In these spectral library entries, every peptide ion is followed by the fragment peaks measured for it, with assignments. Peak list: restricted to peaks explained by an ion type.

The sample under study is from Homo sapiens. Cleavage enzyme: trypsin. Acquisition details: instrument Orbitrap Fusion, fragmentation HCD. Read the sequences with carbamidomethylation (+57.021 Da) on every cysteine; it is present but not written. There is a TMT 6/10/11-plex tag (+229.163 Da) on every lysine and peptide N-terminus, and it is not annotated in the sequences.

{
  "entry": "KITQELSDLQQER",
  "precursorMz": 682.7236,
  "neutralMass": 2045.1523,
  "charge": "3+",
  "mz_array": [1459.736,1346.648,1245.613,1117.541,988.502,875.415,743.948,687.403,677.048,673.361,586.371,529.832,465.311,401.282,350.761,294.216,230.169,175.118,158.092],
  "intensity_array": [8.6,12.7,6.8,11.8,18.9,23.9,6.6,58.1,9.5,45.4,16.7,38.1,18.6,13.8,8.4,18.6,100.0,37.7,9.6],
  "assignment": ["y12","y11","y10","y9","y8","y7","b9++","b8++","prec-NH3+++","y5","b6++","b5++","b4++","b3++","b2++","b1++","cleaved tag","y1","y1-NH3"]
}
Match probability: 99%

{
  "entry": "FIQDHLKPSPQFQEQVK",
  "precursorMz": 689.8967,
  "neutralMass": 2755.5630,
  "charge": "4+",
  "mz_array": [1007.563,983.546,935.040,875.506,870.475,860.510,843.475,842.480,762.949,754.439,733.411,732.446,715.422,714.431,670.907,618.379,603.406,584.004,508.970,490.319,475.344,447.607,435.736,410.204,377.235,376.275,230.170,226.119,120.081],
  "intensity_array": [5.1,7.2,6.8,11.5,11.9,7.7,12.6,5.4,8.5,5.5,44.2,25.5,6.3,9.3,55.3,9.2,22.7,17.2,6.8,9.1,35.8,20.2,21.9,5.3,5.9,91.1,100.0,14.5,31.4],
  "assignment": ["y6","b6","y12-H2O++","b11++","b5","y5","y5-NH3","y5-H2O","b9++","b9-NH3++","b4","y4","y4-NH3","y4-H2O","b7++","b3","y3","b11+++","b9+++","b2","y2","b7+++","b5++","PSPQ internal","b1","y1","cleaved tag","PQ internal","immonium F"]
}
Match probability: 99%

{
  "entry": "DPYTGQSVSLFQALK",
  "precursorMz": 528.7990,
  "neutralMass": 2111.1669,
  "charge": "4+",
  "mz_array": [1146.575,978.477,960.457,891.440,835.528,763.378,745.360,706.361,671.433,605.310,577.318,560.393,489.359,442.249,376.275,345.197,287.135,276.134,274.139,256.128,245.181,230.170,201.125,187.109,186.087,173.128,169.098,159.113,159.077,136.075,120.080],
  "intensity_array": [7.0,6.6,9.8,15.1,7.7,16.8,4.6,28.9,17.1,50.7,17.0,57.3,60.3,42.4,100.0,54.4,4.3,12.2,7.9,14.7,3.2,19.6,7.1,6.5,8.6,9.7,3.1,10.2,5.5,47.8,89.7],
  "assignment": ["b9-H2O","b7","b7-H2O","b6","y5","b5","b5-H2O","b4","y4-NH3","b3","a3","y3","y2","b2","y1","b1","TGQ internal","FQ internal","SVS internal","SVS-H2O internal","y2++","cleaved tag","SL internal","SV internal","GQ internal","SL-CO internal","SV-H2O internal","SV-CO internal","TG internal","immonium Y","immonium F"]
}
Match probability: 99%

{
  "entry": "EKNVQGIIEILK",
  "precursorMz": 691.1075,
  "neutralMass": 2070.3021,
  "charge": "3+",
  "mz_array": [1469.863,1227.739,1199.747,1142.731,1125.701,1114.663,1057.633,1014.678,929.573,857.054,844.570,830.514,791.985,735.439,731.486,685.767,685.430,670.917,614.375,602.443,557.833,549.321,529.323,489.359,465.294,415.759,376.275,359.213,358.740,356.217,299.169,243.133,230.170,215.139],
  "intensity_array": [6.0,8.5,5.9,5.8,4.3,10.7,6.3,17.7,5.7,4.9,35.6,10.4,5.6,43.9,44.3,11.4,5.4,27.2,56.8,34.9,100.0,4.0,55.4,55.6,26.7,31.2,57.0,5.9,3.2,5.2,3.9,11.3,58.7,4.6],
  "assignment": ["b9","b7","a7","y8","y8-NH3","b6","b5","y7","b4","y11++","y5","b3","b10++","b9++","y4","prec-NH3+++ 13C","prec-NH3+++","b8++","b7++","y3","b6++","b6-NH3++","b5++","y2","b4++","b3++","y1","b1","b2++","IIE internal","QGI internal","IE internal","cleaved tag","IE-CO internal"]
}
Match probability: 99%

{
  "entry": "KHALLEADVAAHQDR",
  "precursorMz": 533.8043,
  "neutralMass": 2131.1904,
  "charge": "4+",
  "mz_array": [982.468,796.408,718.440,697.333,668.901,626.297,611.391,575.868,555.260,511.352,454.807,418.202,401.178,398.266,384.255,381.151,362.745,349.172,313.654,294.215,278.135,243.134,230.169,215.103,209.103,175.118],
  "intensity_array": [4.7,5.8,8.2,23.6,100.0,24.5,12.6,36.6,28.0,22.9,45.3,18.5,4.3,27.4,4.9,5.5,17.8,7.5,5.4,5.8,13.7,4.7,47.7,10.6,7.5,33.3],
  "assignment": ["y9","y7","b9++","y6","b8++","y5","b7++","b6++","y4","b5++","b4++","y3","y3-NH3","b3++","b6+++","HQD internal","b2++","y6++","y5++","b1++","y4++","LE internal","cleaved tag","DV internal","HA internal","y1"]
}
Match probability: 99%